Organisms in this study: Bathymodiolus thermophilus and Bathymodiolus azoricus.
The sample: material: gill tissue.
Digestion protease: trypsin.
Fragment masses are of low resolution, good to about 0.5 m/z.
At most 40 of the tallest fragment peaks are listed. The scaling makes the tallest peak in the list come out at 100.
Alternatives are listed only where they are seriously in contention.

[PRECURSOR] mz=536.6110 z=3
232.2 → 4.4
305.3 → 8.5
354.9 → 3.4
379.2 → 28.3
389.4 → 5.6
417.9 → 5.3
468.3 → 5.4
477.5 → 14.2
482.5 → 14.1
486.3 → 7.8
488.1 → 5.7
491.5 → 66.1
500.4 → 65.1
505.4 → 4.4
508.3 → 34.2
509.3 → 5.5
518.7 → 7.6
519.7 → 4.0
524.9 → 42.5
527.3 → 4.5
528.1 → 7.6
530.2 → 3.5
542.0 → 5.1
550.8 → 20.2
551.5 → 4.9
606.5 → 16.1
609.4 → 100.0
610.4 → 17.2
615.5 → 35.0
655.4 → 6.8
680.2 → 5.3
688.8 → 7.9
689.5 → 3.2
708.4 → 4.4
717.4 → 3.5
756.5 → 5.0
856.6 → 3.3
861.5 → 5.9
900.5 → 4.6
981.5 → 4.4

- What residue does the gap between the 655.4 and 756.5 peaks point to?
  Delta = 101.1; match: threonine (T) (residue mass 101.0).

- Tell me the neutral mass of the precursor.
  Computed: 1606.811 Da. Method: (m/z − 1.00728) × 3.

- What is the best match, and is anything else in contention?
  1. GAHYIITGSVTEFGR - near certain

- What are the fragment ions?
  232.2 = y2, 305.3 = y5++, 354.9 = y6++, 379.2 = y3, 477.5 = y9++, 491.5 = b10-H2O++, 500.4 = b10++, 508.3 = y4, 509.3 = y4 isotope, 524.9 = y10-H2O++, 550.8 = b11++, 606.5 = b12-H2O++, 609.4 = y5, 610.4 = y5 isotope, 615.5 = b12++, 655.4 = b6, 708.4 = y6, 717.4 = b14++, 756.5 = b7, 900.5 = b9

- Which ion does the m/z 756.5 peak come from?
  The ion b7 gives the peak at m/z 756.5; it corresponds to the first 7 residues (GAHYIIT), charge 1+.

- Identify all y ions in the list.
  y2, y3, y4, y5, y6 and y9.